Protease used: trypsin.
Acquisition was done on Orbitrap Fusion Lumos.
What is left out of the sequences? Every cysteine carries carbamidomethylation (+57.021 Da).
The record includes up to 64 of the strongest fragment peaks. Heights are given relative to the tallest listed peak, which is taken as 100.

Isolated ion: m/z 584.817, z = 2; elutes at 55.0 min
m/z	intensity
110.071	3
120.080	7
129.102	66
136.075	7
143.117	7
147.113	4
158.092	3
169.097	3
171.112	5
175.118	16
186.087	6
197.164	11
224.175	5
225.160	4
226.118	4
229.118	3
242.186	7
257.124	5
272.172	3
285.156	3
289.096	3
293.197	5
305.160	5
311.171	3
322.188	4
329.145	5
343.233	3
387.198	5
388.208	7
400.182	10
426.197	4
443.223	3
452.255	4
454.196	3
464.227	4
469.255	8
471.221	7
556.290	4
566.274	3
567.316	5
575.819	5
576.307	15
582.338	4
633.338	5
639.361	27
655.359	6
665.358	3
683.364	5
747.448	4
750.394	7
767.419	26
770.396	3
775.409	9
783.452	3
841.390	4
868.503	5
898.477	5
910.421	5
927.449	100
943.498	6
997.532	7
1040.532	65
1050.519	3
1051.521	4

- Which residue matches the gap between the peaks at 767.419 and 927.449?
  They sit 160.030 apart, and that matches cysteine (C) with carbamidomethylation (residue mass 160.031).

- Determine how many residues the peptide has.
  Length: 9 residues.

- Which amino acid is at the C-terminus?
  Arginine (R).

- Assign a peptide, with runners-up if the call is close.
  KLCQGLFFR (0.99)

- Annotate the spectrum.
  imm(F)	120.080
y1-NH3	158.092
y1	175.118
internal-QG	186.087
b2-H2O	224.175
b2-NH3	225.160
b2	242.186
b4-NH3++	257.124
internal-CQ	289.096
y2-NH3	305.160
y2	322.188
y7++	464.227
y3	469.255
prec-NH3++	576.307
y4	582.338
y5	639.361
y6-NH3	750.394
y6	767.419
y7-NH3	910.421
y7	927.449
y8	1040.532
Further peaks fit a co-eluting peptide: AVVDKVFFSR, 2+, precursor 584.33. Ions: b2 171.112, y4 556.290, y5 655.359, y6 783.452, y7 898.477